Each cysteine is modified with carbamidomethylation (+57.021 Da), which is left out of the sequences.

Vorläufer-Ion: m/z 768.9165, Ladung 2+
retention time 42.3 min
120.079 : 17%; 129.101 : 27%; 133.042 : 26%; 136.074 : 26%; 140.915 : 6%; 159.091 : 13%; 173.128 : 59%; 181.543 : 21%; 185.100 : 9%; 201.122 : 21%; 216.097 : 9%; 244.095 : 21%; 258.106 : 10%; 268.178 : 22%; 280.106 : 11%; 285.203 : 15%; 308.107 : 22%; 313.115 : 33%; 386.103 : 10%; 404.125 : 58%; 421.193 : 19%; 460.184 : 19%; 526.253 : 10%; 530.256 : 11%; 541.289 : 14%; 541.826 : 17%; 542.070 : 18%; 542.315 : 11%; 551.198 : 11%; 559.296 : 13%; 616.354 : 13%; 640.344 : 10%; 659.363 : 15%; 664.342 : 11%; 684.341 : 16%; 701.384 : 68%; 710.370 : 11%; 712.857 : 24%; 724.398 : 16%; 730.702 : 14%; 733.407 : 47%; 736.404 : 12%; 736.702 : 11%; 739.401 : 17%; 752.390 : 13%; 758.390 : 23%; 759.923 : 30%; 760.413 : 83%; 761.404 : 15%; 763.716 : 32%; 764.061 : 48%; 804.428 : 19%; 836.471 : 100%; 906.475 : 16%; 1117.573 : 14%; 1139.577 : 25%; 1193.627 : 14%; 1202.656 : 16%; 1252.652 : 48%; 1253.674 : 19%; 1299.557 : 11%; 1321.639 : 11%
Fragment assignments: immonium Y at 136.07, b2-NH3 at 268.18, b2 at 285.20, b10-NH3++ at 559.30, b6-NH3 at 684.34, b6 at 701.38, b13++ at 724.40, b7 at 758.39, precursor-H2O++ at 759.92, precursor-NH3++ at 760.41, y8 at 836.47, b10-NH3 at 1117.57, y11 at 1139.58, y12 at 1252.65
Interpretation: KRLGMDGYRGISLA
Estimated confidence: strong, 90%
Other candidates: none
Modifications: none | Elemental formula: C66H113N21O19S | Share of listed intensity explained: 36% | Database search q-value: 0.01 | Species: Homo sapiens | Residues whose order the peaks leave open: K1-R2, G4-D6, Y8-L13

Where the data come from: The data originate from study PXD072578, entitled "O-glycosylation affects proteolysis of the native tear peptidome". Sample from Homo sapiens. The workflow contained no protease digestion step. The instrument in this experiment was Orbitrap Eclipse; ions were fragmented by HCD.